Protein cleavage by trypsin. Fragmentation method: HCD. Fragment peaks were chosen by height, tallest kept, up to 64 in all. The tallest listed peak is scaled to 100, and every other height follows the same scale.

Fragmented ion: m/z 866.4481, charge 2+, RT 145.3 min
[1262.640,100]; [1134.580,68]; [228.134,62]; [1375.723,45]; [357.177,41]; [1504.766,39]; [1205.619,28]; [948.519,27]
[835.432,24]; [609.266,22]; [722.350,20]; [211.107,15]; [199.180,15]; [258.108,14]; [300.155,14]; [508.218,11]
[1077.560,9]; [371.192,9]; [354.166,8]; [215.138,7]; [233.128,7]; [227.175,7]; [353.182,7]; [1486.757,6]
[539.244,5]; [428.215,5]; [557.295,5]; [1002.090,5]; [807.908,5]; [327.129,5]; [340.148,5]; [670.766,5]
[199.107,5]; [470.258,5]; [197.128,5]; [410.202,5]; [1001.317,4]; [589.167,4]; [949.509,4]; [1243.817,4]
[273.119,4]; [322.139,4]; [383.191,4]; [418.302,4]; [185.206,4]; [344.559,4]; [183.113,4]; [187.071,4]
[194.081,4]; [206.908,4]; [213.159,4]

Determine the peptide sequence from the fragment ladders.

The precursor's neutral mass is 1730.882 Da, given m/z 866.4481 and charge 2+.

Stepping through the y ions from the C-terminus, beginning from water plus a proton (19.018):
y? 508.218: +489.200 = a gap of unknown composition
y? 609.266: +101.048 = T
y? 722.350: +113.084 = L/I
y? 835.432: +113.082 = L/I
y? 948.519: +113.087 = L/I
y? 1077.560: +129.041 = E
y? 1134.580: +57.020 = G
y? 1205.619: +71.039 = A
y? 1262.640: +57.021 = G
y? 1375.723: +113.083 = L/I
y? 1504.766: +129.043 = E
From: last y ion; to: whole peptide (MH+); difference: 227.12 = possibly A + R, or L/I + N, or Q + V (order not shown)

With a proton (1.007) as the starting point, the b ladder from the N-terminus reads:
b2 228.134: +227.127 = possibly A + R, or L/I + N, or Q + V (order not shown)
b3 357.177: +129.043 = E
b4 470.258: +113.081 = L/I

Reading, N- to C-terminus: <227.127>ELGAGELLLT<489.200> (unresolved stretches are given as masses). I and L are not distinguished.

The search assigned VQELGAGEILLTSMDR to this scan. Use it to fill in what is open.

VQ accounts for the 227.127 gap (calc. 227.127).
SMDR accounts for the 489.200 gap (calc. 489.201).
Calculated mass 1730.887 Da; observed 1730.882 Da.

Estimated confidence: 99%
Fragment matches: 187.071 = int GE | 197.128 = int LT-H2O | 199.180 = int IL-CO | 211.107 = b2-NH3 | 215.138 = int LT | 227.175 = int IL | 228.134 = b2 | 258.108 = int QE | 273.119 = y2-NH3 | 300.155 = int ELG | 340.148 = b3-NH3 | 353.182 = int QEL-H2O | 357.177 = b3 | 371.192 = int QEL | 428.215 = int QELG | 470.258 = b4 | 508.218 = y4 | 609.266 = y5 | 722.350 = y6 | 807.908 = y15-H2O^2 | 835.432 = y7 | 948.519 = y8 | 1077.560 = y9 | 1134.580 = y10 | 1205.619 = y11 | 1262.640 = y12 | 1375.723 = y13 | 1486.757 = y14-H2O | 1504.766 = y14